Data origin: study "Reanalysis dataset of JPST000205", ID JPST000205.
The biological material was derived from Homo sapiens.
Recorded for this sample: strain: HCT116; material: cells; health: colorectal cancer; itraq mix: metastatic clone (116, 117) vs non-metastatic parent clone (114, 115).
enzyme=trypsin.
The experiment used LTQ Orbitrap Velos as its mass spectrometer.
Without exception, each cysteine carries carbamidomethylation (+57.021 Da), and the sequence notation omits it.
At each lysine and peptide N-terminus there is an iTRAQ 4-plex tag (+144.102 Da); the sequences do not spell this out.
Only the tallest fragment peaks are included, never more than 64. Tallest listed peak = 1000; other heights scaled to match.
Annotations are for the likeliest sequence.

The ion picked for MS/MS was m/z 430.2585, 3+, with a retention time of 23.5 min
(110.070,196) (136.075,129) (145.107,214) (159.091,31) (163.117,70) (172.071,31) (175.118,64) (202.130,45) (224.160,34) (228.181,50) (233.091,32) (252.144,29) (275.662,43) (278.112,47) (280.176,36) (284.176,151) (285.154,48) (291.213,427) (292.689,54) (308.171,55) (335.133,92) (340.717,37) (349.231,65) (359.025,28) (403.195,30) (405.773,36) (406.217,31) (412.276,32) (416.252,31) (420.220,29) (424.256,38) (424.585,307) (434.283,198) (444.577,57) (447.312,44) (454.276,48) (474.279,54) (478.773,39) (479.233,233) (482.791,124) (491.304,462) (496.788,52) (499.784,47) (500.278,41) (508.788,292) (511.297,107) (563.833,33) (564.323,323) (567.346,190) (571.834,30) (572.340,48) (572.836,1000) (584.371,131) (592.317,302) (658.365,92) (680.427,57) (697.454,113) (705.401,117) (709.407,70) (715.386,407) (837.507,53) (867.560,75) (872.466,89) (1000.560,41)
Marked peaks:
| m/z | ion |
|---|---|
| 110.070 | imm. H |
| 136.075 | imm. Y |
| 145.107 | tag ion |
| 172.071 | int(NG) |
| 224.160 | y2++ |
| 280.176 | a1 |
| 284.176 | y3-NH3++ |
| 285.154 | int(NGL) |
| 291.213 | y1 |
| 292.689 | y3++ |
| 308.171 | b1 |
| 340.717 | y4-NH3++ |
| 349.231 | y4++ |
| 405.773 | y5++ |
| 424.256 | precursor-H2O+++ |
| 424.585 | precursor-NH3+++ |
| 434.283 | y6++ |
| 447.312 | y2 |
| 479.233 | b3 |
| 482.791 | y7-NH3++ |
| 491.304 | y7++ |
| 499.784 | b7++ |
| 500.278 | b7++ isotope |
| 564.323 | a4 |
| 567.346 | y3-NH3 |
| 584.371 | y3 |
| 592.317 | b4 |
| 680.427 | y4-NH3 |
| 697.454 | y4 |
| 705.401 | b5 |
| 867.560 | y6 |
Call: YNGLIHRK
Conf.: secure, 99%
Modifications: only the fixed ones; Formula: C53[13C]6H97N17[15N]2O13; Calculated monoisotopic mass: 1287.7655 Da; Precursor mass error: -9.2 ppm; Explained intensity: 57%; Bond coverage: 7 of 7; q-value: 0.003; Protein match: Large ribosomal subunit protein eL28 (RPL28, P46779); Location: 40-47; Organism: Homo sapiens; Order not shown by the fragments: none